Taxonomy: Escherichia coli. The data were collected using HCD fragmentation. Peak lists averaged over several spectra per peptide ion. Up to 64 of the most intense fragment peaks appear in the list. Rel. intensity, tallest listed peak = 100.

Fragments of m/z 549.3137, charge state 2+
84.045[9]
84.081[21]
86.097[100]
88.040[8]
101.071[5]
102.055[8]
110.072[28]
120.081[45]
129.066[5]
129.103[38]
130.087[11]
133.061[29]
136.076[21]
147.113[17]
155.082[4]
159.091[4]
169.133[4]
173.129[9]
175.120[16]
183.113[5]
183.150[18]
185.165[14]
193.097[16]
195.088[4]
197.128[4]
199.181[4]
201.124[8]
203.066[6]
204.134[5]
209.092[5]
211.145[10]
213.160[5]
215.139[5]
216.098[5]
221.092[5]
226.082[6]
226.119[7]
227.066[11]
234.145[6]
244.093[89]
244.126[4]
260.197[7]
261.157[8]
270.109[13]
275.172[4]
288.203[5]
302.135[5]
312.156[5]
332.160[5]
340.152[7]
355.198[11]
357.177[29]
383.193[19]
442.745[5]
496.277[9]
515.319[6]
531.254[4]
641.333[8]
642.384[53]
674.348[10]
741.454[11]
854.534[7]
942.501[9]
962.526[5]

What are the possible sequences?
DQLVPGDIIK
Assignment confidence: 99%

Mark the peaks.
y1 147.11; y2 260.20; y6 642.38; y7 741.45; y8 854.53; b2 244.09; b3 357.18; y1-H2O 129.10; y1-NH3 130.09; b2-H2O 226.08; b2-NH3 227.07; b3-NH3 340.15; a1 88.04; a2 216.10; int(PG) 155.08; int(VP-CO) 169.13; int(LV-CO) 185.17; int(VP) 197.13; int(LV) 213.16; int(PGD) 270.11; int(PGDI) 383.19; int(PGDII) 496.28; Q-NH3 immonium 84.05; K-NH3 immonium 84.08; L/I immonium 86.10; Q immonium 101.07

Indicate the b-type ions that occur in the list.
b2 and b3.

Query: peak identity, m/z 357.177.
m/z: 357.177 | Ion: b3 | Description: the first 3 residues (DQL), charge 1+